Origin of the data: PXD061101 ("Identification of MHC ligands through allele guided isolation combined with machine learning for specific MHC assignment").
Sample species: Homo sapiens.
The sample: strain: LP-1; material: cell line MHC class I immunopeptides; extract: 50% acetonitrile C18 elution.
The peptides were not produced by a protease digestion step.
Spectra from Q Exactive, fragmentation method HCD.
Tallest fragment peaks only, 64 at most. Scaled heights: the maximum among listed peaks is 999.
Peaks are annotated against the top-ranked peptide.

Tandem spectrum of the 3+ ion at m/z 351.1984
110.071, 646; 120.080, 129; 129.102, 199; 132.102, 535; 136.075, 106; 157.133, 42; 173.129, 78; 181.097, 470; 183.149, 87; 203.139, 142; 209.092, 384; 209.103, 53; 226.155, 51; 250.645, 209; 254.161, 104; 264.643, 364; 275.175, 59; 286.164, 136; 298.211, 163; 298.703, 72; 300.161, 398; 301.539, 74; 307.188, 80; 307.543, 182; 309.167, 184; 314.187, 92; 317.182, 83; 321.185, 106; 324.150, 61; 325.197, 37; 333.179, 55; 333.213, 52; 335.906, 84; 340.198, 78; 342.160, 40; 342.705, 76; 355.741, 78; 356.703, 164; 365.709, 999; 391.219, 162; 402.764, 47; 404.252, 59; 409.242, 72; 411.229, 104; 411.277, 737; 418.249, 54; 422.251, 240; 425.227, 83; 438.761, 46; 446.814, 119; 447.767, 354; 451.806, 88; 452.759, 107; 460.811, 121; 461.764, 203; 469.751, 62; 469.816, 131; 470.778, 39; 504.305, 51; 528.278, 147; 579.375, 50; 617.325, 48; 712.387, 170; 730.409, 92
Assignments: 132.102: y1 +L, 203.139: y2 +A, 340.198: y3 +H, 317.182: y5++ +RH, 730.409: y6 +P, 365.709: y6++, 422.251: y7++ +L, 470.778: y8++ +P, 314.187: y8+++, 209.092: b2 +[-17.0265]-QP, 712.387: b6, 425.227: b7++ +H, 181.097: a2, 391.219: int PRH, 504.305: int LPRH, 528.278: int PRHH, 110.071: immonium H
Peptide: [-17.0265]-QPLPRHHAL
ID confidence: 99%
Mods: cyclisation to pyroglutamate on the N-terminus
Calculated mass: 1050.5723 Da
Precursor mass error: +1.0 ppm
Intensity explained: 43%
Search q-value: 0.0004
Neutral mass: 1050.573 Da
Order taken from the database: R5-H6